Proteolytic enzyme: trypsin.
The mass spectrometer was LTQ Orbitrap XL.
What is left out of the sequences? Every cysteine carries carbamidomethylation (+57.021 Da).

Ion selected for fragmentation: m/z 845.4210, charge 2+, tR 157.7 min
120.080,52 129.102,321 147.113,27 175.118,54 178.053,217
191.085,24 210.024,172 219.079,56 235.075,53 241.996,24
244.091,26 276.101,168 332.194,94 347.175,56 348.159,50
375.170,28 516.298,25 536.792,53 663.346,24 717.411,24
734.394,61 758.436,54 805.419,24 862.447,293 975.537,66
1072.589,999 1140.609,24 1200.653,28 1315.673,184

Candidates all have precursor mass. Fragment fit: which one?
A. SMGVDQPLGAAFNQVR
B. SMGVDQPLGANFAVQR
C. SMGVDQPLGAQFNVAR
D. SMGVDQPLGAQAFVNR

A, i.e. SMGVDQPLGAAFNQVR.

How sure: secure
Peak labels: [(175.12, "y1"), (516.30, "y4"), (663.35, "y5"), (734.39, "y6"), (805.42, "y7"), (862.45, "y8"), (975.54, "y9"), (1072.59, "y10"), (536.79, "y10++"), (1200.65, "y11"), (1315.67, "y12"), (219.08, "b2"), (276.10, "b3"), (375.17, "b4"), (191.09, "a2"), (347.18, "a4"), (244.09, "int(DQ)"), (120.08, "Imm-F")]